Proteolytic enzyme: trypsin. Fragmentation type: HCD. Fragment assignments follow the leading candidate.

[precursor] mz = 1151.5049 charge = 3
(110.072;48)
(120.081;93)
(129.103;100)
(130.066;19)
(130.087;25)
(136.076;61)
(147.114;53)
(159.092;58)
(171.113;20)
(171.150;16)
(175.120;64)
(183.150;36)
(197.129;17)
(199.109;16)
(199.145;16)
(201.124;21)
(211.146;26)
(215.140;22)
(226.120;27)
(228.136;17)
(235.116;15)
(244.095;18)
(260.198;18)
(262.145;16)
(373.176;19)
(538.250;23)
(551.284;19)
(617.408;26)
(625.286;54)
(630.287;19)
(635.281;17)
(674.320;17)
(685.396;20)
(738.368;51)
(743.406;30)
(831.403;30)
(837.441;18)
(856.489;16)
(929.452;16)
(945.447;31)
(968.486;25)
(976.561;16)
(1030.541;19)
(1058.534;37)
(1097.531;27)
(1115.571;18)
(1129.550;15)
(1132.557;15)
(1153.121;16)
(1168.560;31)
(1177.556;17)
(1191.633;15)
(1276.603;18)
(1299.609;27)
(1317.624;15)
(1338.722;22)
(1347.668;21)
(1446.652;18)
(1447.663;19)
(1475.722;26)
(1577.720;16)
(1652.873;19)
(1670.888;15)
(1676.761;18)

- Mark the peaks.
  imm. F = 120.08, y1-H2O+ = 129.10, y1-NH3+ = 130.09, y1+ = 147.11, y2+ = 262.15, y3-H2O+ = 373.18, y4+ = 538.25, y5+ = 625.29, b5+ = 635.28, y6+ = 738.37, b7+ = 831.40, y7+ = 837.44, b8+ = 945.45, y8+ = 968.49, a9+ = 1030.54, b9+ = 1058.53, y9+ = 1097.53, b10+ = 1115.57, y10+ = 1168.56, y11+ = 1299.61, b12+ = 1317.62, b13+ = 1446.65, b13+ M+1 = 1447.66, b14+ = 1577.72, b15+ = 1676.76

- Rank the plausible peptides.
  SDFREPVNIGSDEMVSM[+15.9949]NEMAEMVLSFEDK
ID confidence: 0.85
Competing matches: SDFREPVNIGSDEMVSMNEM[+15.9949]AEMVLSFEDK (prob. 0.10)